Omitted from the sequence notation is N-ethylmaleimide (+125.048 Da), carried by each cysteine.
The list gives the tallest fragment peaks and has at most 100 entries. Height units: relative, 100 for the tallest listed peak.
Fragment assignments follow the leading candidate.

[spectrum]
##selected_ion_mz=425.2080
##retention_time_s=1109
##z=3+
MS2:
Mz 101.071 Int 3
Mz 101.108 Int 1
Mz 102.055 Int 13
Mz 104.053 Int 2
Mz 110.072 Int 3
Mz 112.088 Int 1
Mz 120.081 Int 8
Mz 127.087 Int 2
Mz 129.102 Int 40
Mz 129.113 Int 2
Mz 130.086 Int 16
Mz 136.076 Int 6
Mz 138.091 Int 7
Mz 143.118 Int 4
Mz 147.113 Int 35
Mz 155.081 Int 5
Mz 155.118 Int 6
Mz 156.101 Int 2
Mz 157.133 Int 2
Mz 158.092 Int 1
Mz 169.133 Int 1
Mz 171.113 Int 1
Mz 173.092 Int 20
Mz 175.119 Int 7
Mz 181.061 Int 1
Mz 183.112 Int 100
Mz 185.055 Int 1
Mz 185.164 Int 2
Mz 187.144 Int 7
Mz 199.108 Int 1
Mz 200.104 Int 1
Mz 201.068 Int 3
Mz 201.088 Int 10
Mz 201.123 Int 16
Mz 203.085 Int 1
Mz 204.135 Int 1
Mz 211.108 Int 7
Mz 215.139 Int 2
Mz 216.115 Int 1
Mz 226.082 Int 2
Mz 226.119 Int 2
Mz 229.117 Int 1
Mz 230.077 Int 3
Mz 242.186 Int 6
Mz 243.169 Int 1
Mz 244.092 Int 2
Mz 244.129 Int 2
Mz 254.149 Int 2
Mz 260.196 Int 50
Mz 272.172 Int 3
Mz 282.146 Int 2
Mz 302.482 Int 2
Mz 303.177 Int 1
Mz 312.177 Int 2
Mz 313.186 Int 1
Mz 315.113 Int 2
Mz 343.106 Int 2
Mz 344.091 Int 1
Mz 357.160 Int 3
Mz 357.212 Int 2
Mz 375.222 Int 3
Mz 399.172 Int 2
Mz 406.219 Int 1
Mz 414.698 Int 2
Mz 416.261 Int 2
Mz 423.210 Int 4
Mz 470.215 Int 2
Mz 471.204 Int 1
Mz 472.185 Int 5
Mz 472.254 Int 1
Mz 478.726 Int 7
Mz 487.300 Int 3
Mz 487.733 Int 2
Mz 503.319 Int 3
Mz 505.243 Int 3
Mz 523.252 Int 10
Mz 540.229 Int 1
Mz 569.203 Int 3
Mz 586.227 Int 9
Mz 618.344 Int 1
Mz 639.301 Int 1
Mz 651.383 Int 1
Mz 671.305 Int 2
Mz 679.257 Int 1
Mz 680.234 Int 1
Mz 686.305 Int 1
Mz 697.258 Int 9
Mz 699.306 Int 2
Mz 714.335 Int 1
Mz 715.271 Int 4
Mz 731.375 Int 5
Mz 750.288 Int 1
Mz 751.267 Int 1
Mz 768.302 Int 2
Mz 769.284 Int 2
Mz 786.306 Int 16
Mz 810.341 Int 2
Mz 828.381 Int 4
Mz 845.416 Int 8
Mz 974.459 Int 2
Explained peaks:
imm. K	101.108
a1	102.055
y1-H2O	129.102
y1-NH3	130.086
y1	147.113
a2	201.123
b2-H2O	211.108
b2	229.117
y2-H2O	242.186
y2-NH3	243.169
y2	260.196
b3-H2O	282.146
y3-H2O	357.212
y3	375.222
y6-NH3^2+	414.698
y6^2+	423.210
int NCK	471.204
int CKD	472.185
y7-H2O^2+	478.726
y7^2+	487.733
y4	503.319
y8^2+	523.252
int NCKD	586.227
y5	731.375
y6	845.416
y7	974.459
Candidate: EVAENCKDIK (0.99)
Mods: only the fixed ones
Formula: C53H88N14O20S
Theoretical neutral mass: 1272.6020 Da
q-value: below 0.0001
Protein: Isocitrate dehydrogenase [NAD] subunit alpha, mitochondrial (Idh3a, Q99NA5)
Location: 217-226
Taxon: Rattus norvegicus
Observed mass: 1272.602 Da

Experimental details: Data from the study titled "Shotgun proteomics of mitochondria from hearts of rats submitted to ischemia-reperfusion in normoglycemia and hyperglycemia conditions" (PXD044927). The sample analysed here came from Rattus norvegicus. Proteolysis: trypsin. MS/MS acquired on Q Exactive HF.